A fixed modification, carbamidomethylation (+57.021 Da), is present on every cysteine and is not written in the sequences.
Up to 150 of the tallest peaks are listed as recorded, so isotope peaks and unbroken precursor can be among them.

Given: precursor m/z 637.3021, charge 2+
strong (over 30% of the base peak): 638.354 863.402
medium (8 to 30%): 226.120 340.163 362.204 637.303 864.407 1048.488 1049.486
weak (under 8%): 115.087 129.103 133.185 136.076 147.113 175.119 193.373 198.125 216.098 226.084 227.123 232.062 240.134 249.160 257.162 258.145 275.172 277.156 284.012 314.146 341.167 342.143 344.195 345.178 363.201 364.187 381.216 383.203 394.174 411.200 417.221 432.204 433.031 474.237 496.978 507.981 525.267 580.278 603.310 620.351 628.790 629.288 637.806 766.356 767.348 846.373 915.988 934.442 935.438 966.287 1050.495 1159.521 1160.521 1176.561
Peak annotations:
- y1, 175.119
- y3, 417.221
- y4, 580.278
- y6, 766.356
- y7, 863.402
- y7(2+), 432.204
- y8, 934.442
- y9, 1048.488
- y10, 1176.561
- b2, 226.120
- b3, 340.163
- b4, 411.200
- y7-NH3, 846.373
- y10-NH3, 1159.521
- b4-NH3, 394.174
- a2, 198.125
- a4, 383.203
- precursor-NH3(2+), 628.790
- precursor(2+), 637.303
- int. QNA, 314.146
- imm Y, 136.076
- b2 iso1, 227.123
- b3 iso1, 341.167
- precursor-NH3(2+) iso1, 629.288
- precursor(2+) iso1, 637.806
- y7 iso1, 864.407
- y8 iso1, 935.438
- y9 iso1, 1049.486
- y9 iso2, 1050.495
- y10-NH3 iso1, 1160.521
Putative peptide: PQNAPEGYQNR
Chance of being right: 99%
Modified residues: none
Elemental formula: C53H80N18O19
Calculated mass: 1272.5847 Da
Mass error: +3.9 ppm
Bonds covered: 8 of 10
Protein match: Cell division cycle protein 20 homolog (CDC20, Q12834)
Species: Homo sapiens
Precursor neutral mass: 1272.590 Da

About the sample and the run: Species sampled: Homo sapiens. Cleaved with trypsin. Ions fragmented via HCD.